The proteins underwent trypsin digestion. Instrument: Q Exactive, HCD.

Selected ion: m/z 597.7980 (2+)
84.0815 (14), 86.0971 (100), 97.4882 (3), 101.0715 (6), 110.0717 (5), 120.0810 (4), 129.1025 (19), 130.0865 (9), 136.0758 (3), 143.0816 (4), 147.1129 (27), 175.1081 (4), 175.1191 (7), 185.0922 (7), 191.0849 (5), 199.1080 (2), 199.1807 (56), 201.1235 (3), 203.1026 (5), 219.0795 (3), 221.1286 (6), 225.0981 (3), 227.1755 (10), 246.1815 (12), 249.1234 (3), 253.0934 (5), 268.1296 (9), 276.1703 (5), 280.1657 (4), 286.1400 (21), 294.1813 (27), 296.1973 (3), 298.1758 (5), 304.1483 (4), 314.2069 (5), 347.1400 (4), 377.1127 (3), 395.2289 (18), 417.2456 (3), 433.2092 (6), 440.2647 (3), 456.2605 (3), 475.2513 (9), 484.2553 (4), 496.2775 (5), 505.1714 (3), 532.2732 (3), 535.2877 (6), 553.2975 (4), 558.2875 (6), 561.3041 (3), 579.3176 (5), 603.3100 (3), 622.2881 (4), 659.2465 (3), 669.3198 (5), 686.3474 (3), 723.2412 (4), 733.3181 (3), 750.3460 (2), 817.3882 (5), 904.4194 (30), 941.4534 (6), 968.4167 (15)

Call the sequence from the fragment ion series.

For precursor m/z 597.7980 and charge 2+: neutral mass 1193.581 Da.

From a start of water plus a proton (19.018), the y ions read from the C-terminal end:
y1 147.1129: +128.0951 = K
y2 246.1815: +99.0686 = V
y(n) 475.2513: +229.0698 = a gap that could be D + N
y(n) 622.2881: +147.0368 = M(+15.99)
y(n) 750.3460: +128.0579 = Q
y(n) 968.4167: +218.0707 = a gap that could be A + M(+15.99), or M + S
Interval from the last y ion to the full peptide (MH+): 226.17 = perhaps L/I + L/I

b series from the N-terminal end, starting value H+ (1.007):
b2 227.1755: +226.1682 = perhaps L/I + L/I
b3 314.2069: +87.0314 = S

b 314.2069 plus y 750.3460 differs from the neutral mass plus two protons by 131.04 = M

Result: {226.1682}SMQM(+15.99){229.0698}VK, incomplete where a mass is shown.

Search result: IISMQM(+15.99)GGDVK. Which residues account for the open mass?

- II: calculated 226.168, observed 226.1682
- GGD: calculated 229.070, observed 229.0698
Whole peptide: calculated 1193.578 Da, measured 1193.581.

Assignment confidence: 99%
Peak identities: 147.1129 y1 | 246.1815 y2 | 475.2513 y5 | 622.2881 y6 | 750.3460 y7 | 968.4167 y9 | 227.1755 b2 | 314.2069 b3 | 129.1025 y1-H2O | 130.0865 y1-NH3 | 558.2875 y6-CH4SO | 686.3474 y7-CH4SO | 733.3181 y7-NH3 | 817.3882 y8-CH4SO | 904.4194 y9-CH4SO | 296.1973 b3-H2O | 199.1807 a2 | 191.0849 int(SM-CO) | 201.1235 int(IS) | 219.0795 int(SM) | 347.1400 int(SMQ) | 377.1127 int(M(+15.99)GGD) | 84.0815 imm(K-NH3) | 86.0971 imm(L/I) | 101.0715 imm(Q)